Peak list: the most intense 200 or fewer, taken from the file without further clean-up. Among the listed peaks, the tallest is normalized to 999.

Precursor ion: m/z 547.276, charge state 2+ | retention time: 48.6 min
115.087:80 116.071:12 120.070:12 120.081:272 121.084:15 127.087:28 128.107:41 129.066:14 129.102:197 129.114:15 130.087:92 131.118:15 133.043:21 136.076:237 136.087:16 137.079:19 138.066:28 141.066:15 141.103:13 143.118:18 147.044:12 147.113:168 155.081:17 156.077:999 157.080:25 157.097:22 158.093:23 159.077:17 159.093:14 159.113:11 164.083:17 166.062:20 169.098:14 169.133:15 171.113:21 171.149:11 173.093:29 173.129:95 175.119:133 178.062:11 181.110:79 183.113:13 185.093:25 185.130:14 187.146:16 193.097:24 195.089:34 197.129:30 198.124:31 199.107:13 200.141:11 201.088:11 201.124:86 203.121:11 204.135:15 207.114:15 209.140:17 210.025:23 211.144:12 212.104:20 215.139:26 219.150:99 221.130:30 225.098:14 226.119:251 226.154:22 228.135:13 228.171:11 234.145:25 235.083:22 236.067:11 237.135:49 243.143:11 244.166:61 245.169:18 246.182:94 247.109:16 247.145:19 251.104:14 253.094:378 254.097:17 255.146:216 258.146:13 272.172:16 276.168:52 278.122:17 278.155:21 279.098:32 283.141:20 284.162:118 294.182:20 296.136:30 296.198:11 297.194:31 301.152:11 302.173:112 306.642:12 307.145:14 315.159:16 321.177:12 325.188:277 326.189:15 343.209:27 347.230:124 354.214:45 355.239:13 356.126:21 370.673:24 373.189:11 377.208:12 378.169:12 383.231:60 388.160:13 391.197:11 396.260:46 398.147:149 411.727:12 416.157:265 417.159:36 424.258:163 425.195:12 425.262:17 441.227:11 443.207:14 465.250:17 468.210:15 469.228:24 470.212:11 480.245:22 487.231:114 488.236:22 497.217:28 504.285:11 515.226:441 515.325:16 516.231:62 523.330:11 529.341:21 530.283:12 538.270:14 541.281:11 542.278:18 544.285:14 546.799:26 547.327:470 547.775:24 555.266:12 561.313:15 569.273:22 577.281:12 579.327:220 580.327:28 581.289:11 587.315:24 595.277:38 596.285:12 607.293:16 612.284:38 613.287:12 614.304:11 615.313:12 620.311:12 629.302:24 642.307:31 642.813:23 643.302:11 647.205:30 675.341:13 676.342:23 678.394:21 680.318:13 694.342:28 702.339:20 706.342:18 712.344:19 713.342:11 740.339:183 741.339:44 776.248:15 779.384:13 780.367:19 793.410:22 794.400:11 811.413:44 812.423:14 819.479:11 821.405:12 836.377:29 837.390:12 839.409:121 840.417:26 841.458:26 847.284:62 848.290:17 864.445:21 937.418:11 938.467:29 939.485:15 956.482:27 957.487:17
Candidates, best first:
  HDYVPQVVH | 0.99
Theoretical neutral mass: 1092.5352 Da
Share of listed intensity explained: 52%
Backbone bonds with an ion: 8 of 8
Source protein: Beta-ureidopropionase (101737692, A0A8R1WJ61)
Position in protein: 376-384
Specificity: one end was not made by the enzyme
Annotation: 156.077: y1 +H; 255.146: y2 +V; 354.214: y3 +V; 579.327: y5 +PQ; 678.394: y6 +V; 841.458: y7 +Y; 956.482: y8 +D; 253.094: b2 +HD; 416.157: b3 +Y; 515.226: b4 +V; 612.284: b5 +P; 306.642: b5 2+; 740.339: b6 +Q; 370.673: b6 2+; 839.409: b7 +V; 938.467: b8 +V; 138.066: y1-H2O; 237.135: y2-H2O; 465.250: y4-NH3; 235.083: b2-H2O; 398.147: b3-H2O; 497.217: b4-H2O; 225.098: a2; 388.160: a3; 487.231: a4; 712.344: a6; 811.413: a7; 538.270: parent-H2O 2+; 169.133: VP-CO internal; 197.129: VP internal; 198.124: PQ-CO internal; 200.141: QV-CO internal; 226.119: PQ internal; 228.135: QV internal; 251.104: DY-CO internal; 279.098: DY internal; 325.188: VPQ internal; 378.169: DYV internal; 424.258: VPQV internal; 136.076: imm Y; 137.079: imm Y M+1; 157.080: y1 M+1; 254.097: b2 M+1; 326.189: VPQ internal M+1; 417.159: b3 M+1; 425.262: VPQV internal M+1; 488.236: a4 M+1; 516.231: b4 M+1; 580.327: y5 M+1; 613.287: b5 M+1; 713.342: a6 M+1; 741.339: b6 M+1; 812.423: a7 M+1; 840.417: b7 M+1; 957.487: y8 M+1

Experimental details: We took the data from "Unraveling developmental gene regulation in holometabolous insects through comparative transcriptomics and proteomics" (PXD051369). Species of origin: Bombyx mori. Proteolytic enzyme: trypsin. Instrument: Orbitrap Exploris 480; fragmentation: HCD.